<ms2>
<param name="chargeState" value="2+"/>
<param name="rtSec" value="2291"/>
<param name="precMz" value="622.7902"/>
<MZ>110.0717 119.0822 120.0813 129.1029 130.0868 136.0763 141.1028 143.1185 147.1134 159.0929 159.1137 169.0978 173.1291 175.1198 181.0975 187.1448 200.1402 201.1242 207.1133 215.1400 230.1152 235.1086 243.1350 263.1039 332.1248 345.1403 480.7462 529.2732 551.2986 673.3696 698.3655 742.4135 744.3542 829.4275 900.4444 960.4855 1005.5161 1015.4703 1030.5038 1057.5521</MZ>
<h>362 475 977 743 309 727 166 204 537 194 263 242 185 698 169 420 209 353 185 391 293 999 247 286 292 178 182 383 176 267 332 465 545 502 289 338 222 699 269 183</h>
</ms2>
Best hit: TQDAMFFTQR
Posterior probability: 99%
Also possible: none found
Mods: none
Calculated monoisotopic mass: 1243.5656 Da
Intensity explained: 24%
Measured neutral mass: 1243.566 Da
Stretches of unproven order: T1-Q2, A4-M5, F7-Q9
Fragment annotation:
120.08,imm F
175.12,y1
230.12,b2
345.14,b3
551.30,y4
698.37,y5
900.44,y7
1015.47,y8

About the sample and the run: Digestion was done with trypsin. Precursors were fragmented using HCD.